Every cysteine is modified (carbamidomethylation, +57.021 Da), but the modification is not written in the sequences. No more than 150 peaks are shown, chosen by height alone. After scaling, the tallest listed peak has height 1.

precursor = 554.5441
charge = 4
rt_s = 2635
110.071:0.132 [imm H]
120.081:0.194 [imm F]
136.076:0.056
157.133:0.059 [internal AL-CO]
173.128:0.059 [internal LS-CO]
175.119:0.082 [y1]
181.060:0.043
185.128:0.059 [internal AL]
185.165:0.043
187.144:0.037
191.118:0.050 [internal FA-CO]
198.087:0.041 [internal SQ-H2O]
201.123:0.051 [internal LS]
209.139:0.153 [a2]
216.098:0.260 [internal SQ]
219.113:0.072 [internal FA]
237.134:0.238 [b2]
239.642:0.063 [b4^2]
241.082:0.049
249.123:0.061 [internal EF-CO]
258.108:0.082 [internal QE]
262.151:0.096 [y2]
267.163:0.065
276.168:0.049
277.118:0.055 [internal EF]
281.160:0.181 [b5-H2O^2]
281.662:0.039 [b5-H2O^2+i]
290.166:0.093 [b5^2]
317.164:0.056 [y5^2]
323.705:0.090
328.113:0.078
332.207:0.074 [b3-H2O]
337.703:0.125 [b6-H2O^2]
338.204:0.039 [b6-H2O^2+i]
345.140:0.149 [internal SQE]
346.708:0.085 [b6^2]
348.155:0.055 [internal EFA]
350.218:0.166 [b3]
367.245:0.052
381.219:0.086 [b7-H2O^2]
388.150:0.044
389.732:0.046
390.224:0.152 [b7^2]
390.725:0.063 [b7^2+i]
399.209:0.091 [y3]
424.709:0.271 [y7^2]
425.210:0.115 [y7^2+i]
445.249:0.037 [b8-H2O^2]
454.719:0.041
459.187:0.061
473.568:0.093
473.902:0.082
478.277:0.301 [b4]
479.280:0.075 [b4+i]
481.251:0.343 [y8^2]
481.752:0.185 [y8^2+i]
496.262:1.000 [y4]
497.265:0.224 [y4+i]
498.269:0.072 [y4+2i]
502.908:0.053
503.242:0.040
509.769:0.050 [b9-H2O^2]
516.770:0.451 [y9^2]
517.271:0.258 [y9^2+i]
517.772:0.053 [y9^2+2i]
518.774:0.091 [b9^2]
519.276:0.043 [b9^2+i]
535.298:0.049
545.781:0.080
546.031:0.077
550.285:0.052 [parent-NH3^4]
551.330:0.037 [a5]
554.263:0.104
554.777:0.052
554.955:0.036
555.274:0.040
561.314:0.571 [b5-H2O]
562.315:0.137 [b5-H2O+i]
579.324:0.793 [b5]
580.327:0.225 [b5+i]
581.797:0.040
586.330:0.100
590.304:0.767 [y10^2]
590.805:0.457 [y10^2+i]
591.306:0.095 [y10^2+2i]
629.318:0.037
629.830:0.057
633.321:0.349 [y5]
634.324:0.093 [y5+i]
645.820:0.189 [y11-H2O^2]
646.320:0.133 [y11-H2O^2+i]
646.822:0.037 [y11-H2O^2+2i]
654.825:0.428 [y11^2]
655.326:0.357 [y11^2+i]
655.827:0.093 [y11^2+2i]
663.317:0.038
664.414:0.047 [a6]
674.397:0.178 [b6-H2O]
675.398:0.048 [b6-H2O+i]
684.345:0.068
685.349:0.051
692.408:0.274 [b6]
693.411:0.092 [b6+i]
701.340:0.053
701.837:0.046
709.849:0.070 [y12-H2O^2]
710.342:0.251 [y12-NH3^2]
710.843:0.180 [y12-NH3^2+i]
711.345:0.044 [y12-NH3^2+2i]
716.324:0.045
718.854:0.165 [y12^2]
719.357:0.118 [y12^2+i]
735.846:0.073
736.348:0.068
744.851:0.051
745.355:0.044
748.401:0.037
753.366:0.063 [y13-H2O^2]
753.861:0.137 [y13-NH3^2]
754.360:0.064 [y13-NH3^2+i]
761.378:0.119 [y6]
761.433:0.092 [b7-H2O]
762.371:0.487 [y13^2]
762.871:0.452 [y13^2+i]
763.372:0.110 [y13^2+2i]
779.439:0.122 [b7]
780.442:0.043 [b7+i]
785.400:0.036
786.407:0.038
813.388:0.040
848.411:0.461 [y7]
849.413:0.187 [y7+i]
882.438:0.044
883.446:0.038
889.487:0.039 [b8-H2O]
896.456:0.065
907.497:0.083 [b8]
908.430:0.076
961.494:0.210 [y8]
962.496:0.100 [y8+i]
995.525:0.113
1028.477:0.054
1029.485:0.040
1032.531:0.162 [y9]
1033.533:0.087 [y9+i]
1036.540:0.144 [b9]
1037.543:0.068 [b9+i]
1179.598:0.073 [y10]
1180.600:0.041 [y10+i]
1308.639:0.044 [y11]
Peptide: HVIQTLSQEFALSQHPHSR
Reliability: very likely
Competing matches: none in contention
Modified residues: none; Chemical formula: C97H151N31O29; Calculated monoisotopic mass: 2214.1294 Da; Precursor error: +8.1 ppm; Backbone bonds with an ion: 17 of 18; From protein: Protein VAC14 homolog (VAC14, Q08AM6); Protein positions: 51-69; Protein's organism: Homo sapiens

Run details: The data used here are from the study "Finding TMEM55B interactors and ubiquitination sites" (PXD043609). Sample origin: Homo sapiens. Recorded for this sample: strain: U2OS; material: cells; genotype: overexpression of TMEM55B-GFP; extract: GFP immunoprecipitation, gel bands. Proteolysis was carried out with trypsin. MS2 spectra: HCD, acquired on Orbitrap Fusion Lumos.